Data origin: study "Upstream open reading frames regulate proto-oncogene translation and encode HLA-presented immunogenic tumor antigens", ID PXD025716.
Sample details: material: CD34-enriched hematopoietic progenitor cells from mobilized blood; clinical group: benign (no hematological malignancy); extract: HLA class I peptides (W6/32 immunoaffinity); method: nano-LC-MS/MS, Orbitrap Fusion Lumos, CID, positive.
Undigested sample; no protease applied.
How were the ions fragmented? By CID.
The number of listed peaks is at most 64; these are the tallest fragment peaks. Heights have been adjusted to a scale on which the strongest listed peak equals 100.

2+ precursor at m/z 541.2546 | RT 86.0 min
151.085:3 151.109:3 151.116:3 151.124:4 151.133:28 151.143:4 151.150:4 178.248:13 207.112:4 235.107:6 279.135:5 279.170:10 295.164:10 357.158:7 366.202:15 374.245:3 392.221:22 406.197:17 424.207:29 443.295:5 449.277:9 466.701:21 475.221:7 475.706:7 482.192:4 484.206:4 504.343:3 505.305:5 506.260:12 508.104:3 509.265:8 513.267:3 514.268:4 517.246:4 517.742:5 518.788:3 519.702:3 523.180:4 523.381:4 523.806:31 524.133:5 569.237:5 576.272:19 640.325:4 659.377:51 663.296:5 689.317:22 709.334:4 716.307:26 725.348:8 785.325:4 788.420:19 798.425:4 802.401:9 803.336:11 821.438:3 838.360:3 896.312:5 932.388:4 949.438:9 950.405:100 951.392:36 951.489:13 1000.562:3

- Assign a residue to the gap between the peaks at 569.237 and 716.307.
  Delta = 147.070; match: phenylalanine (F) (residue mass 147.068).

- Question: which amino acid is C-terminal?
  Leucine or isoleucine [L/I].

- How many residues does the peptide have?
  9 amino acid residues.

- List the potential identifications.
  MPQPDFSFL [confident]

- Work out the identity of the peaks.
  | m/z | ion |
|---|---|
| 279.170 | y2 |
| 366.202 | y3 |
| 513.267 | y4 |
| 725.348 | y6 |
| 357.158 | b3 |
| 569.237 | b5 |
| 716.307 | b6 |
| 803.336 | b7 |
| 950.405 | b8 |
| 785.325 | b7-18 |
| 932.388 | b8-18 |
Another precursor seems to contribute: ILFEGVEYI/2 at m/z 541.79, with y2 295.164, b3 374.245, y3 424.207, b6 659.377, y6 709.334, b7 788.420